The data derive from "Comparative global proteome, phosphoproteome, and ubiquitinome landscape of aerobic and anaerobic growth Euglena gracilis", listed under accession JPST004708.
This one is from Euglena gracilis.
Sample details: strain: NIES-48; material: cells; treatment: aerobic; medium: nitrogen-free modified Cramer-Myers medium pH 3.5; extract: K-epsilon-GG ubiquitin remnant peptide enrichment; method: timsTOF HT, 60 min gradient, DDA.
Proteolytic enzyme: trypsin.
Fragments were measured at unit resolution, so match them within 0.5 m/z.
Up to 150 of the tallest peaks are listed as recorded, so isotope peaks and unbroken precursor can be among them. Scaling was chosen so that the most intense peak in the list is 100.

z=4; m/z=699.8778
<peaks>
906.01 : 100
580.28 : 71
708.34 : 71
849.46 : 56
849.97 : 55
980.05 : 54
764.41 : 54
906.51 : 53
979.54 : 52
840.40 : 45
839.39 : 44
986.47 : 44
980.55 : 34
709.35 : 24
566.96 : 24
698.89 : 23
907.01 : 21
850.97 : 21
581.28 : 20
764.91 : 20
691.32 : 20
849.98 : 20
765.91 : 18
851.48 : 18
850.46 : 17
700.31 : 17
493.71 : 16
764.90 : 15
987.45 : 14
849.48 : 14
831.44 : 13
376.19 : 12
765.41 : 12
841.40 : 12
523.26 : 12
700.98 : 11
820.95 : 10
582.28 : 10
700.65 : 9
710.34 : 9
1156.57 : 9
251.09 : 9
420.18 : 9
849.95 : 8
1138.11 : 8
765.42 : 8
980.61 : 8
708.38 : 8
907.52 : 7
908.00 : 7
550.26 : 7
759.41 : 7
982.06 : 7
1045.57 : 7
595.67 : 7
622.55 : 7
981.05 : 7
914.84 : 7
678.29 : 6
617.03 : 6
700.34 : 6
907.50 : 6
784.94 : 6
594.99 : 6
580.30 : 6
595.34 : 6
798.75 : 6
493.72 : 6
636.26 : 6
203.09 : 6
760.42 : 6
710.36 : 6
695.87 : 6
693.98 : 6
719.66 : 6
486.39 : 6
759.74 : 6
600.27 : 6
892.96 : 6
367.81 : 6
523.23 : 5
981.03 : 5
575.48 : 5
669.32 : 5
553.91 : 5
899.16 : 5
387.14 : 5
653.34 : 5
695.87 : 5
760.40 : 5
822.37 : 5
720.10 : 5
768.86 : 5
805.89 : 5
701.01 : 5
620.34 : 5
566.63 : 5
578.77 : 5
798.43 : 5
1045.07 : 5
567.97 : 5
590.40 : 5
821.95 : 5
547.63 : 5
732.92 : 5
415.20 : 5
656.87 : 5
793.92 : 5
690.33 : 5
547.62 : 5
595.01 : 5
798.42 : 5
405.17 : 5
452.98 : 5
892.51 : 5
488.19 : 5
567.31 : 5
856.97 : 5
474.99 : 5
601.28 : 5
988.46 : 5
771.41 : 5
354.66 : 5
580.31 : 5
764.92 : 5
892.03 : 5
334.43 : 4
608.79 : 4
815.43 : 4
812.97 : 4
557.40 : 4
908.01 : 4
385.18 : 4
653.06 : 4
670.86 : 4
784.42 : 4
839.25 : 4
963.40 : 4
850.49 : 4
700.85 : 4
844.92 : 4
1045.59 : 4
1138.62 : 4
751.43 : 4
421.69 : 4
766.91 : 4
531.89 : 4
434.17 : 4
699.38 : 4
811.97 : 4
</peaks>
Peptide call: VKEVKNGRLAMLGMLGLFMQGFATGK - very likely, 90%
Backbone bonds with an ion: 10 of 25
Peaks accounted for: b17 2+ 906.01, y6 580.28, y7 708.34, b16 2+ 849.46, b18 2+ 980.05, b14 2+ 764.41, y8 839.39, y9 986.47, b16 3+ 566.96, y16 2+ 851.48, y9 2+ 493.71, y9 isotope 987.45, y4 376.19, y5 523.26, b15 2+ 820.95, y11 1156.57, y8 2+ 420.18, b21 2+ 1138.11